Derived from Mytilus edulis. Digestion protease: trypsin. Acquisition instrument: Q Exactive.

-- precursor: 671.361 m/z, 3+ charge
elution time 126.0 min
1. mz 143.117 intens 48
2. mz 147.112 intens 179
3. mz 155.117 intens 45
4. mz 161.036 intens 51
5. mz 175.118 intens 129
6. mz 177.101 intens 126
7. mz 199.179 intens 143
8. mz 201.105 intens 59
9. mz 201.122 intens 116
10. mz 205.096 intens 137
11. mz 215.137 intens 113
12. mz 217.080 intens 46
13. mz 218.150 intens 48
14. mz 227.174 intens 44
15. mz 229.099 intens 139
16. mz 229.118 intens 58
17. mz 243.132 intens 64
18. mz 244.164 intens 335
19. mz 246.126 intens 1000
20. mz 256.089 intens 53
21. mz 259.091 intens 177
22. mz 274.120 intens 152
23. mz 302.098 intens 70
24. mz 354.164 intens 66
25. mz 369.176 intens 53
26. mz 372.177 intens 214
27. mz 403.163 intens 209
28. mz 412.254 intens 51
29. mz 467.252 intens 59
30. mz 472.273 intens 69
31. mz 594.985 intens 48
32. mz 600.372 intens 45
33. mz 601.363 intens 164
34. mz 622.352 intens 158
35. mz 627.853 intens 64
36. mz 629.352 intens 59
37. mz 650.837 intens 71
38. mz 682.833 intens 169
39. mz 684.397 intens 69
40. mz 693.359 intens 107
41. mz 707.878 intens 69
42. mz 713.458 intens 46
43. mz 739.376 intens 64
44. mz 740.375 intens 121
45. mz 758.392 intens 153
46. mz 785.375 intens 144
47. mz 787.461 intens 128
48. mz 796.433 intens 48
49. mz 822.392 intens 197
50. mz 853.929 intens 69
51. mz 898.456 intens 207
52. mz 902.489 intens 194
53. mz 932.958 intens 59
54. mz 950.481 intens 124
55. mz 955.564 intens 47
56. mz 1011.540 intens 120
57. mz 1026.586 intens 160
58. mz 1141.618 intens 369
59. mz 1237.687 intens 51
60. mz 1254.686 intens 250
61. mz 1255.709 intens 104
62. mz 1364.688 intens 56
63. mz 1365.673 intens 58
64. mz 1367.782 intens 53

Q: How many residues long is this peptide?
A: Peptide length = 17 residues.

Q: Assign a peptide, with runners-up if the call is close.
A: C[Carbamidomethyl]LEELLLDANQLKDLPK (confident, 99%)

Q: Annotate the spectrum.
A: 147.11 [y1], 199.18 [int. LL-CO], 201.12 [int. LD-CO], 215.14 [int. LE-CO], 227.17 [int. LL], 229.12 [int. LD], 243.13 [int. LE], 244.16 [y2], 246.13 [a2], 259.09 [int. EE], 274.12 [b2], 354.16 [int. LEE-H2O], 372.18 [int. LEE], 403.16 [b3], 412.25 [y7-H2O(2+)], 472.27 [y4], 600.37 [y5], 627.85 [y11(2+)], 684.40 [y12(2+)], 713.46 [y6], 955.56 [y8], 1026.59 [y9], 1141.62 [y10], 1237.69 [y11-NH3], 1254.69 [y11], 1367.78 [y12]

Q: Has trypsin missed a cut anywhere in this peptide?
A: Yes: after K13 (1 in all).

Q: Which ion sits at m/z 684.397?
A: m/z 684.397 corresponds to y12(2+), i.e. the last 12 residues (LLDANQLKDLPK), charge 2+.

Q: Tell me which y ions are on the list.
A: y1, y2, y4, y5, y6, y8, y9, y10, y11 and y12.

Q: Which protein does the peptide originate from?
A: SCRIB (MEDL_7236, A0A8S3QBG6), residues 38 to 54.